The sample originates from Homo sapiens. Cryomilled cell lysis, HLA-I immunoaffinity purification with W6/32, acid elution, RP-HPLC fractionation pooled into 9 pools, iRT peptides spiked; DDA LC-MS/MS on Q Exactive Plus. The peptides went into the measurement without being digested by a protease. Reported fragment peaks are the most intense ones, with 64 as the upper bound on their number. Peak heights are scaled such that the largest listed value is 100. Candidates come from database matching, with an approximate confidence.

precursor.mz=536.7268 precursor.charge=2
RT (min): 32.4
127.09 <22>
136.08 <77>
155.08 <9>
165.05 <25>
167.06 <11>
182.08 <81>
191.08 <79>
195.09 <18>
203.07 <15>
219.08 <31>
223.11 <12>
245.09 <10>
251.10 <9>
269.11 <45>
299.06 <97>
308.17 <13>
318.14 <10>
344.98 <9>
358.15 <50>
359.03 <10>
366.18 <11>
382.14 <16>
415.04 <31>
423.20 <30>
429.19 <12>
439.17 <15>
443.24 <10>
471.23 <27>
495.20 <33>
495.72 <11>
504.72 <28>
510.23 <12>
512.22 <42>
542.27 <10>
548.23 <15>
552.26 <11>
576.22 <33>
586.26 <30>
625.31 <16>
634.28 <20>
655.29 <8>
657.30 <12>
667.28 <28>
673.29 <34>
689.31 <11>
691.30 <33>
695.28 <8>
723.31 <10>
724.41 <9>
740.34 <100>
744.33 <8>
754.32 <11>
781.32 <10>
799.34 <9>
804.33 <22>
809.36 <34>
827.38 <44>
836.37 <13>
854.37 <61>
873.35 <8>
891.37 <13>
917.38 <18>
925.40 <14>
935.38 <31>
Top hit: M[Oxidation]AYGHIDSY
Reliability: confident, 99%
PTMs: oxidation on M1
Formula: C47H65N11O16S
Mass error: +5.5 ppm
Explained intensity: 59%
Cleavages seen: 8 of 8
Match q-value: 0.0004
Protein match: E3 ubiquitin-protein ligase Praja-1 (PJA1, Q8NG27)
Location: 113-121
Protein's organism: Homo sapiens
Order taken from the database: none
Peak assignments: [(136.08, "imm. Y"), (155.08, "b2-64"), (182.08, "y1"), (191.08, "a2"), (219.08, "b2"), (251.10, "y2-18"), (269.11, "y2"), (308.17, "GHI internal"), (318.14, "b3-64"), (358.15, "YGH internal"), (366.18, "HID internal"), (382.14, "b3"), (423.20, "GHID internal"), (429.19, "AYGH internal"), (439.17, "b4"), (471.23, "YGHI internal"), (504.72, "precursor-64^2+"), (512.22, "b5-64"), (548.23, "a5"), (576.22, "b5"), (625.31, "b6-64"), (634.28, "y5"), (673.29, "y6-18"), (689.31, "b6"), (691.30, "y6"), (740.34, "b7-64"), (854.37, "y7"), (873.35, "b8-18"), (891.37, "b8"), (925.40, "y8")]